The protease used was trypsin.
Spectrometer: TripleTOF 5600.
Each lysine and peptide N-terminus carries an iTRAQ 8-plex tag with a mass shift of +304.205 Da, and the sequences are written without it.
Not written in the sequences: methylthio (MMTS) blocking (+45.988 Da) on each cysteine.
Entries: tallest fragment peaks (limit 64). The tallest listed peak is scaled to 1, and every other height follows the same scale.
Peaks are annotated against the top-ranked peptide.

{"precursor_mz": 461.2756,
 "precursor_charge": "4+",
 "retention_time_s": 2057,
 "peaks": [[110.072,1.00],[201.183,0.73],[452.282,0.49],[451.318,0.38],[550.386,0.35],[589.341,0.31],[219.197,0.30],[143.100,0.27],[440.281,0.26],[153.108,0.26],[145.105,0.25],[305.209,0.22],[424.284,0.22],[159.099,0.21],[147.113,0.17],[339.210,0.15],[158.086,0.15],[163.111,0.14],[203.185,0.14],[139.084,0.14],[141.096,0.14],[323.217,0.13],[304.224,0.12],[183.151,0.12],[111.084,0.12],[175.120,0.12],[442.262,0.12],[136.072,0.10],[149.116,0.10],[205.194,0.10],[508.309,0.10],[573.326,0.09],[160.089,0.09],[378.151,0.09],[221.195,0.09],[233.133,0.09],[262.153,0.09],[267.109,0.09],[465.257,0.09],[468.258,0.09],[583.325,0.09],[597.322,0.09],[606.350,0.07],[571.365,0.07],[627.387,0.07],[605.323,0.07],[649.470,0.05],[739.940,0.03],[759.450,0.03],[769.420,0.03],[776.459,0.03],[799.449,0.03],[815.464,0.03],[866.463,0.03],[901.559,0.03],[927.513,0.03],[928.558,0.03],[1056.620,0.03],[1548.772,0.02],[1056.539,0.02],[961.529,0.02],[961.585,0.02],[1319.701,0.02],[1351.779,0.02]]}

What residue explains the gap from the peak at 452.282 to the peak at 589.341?
It works out to 137.059, which fits histidine (H) (residue mass 137.059).

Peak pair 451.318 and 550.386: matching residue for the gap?
The gap amounts to 99.068; the matching residue is valine (V) at residue mass 99.068.

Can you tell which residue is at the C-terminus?
K (lysine).

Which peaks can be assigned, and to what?
ion	m/z
immonium H	110.072
b1	452.282
y1	451.318
y2	550.386
b2	589.341
a1	424.284
b7²⁺	597.322

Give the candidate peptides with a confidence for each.
1. FHPLQEHVVK - near certain

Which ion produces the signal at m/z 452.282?
m/z 452.282 is identified as b1, representing the first residue (F), charge 1+.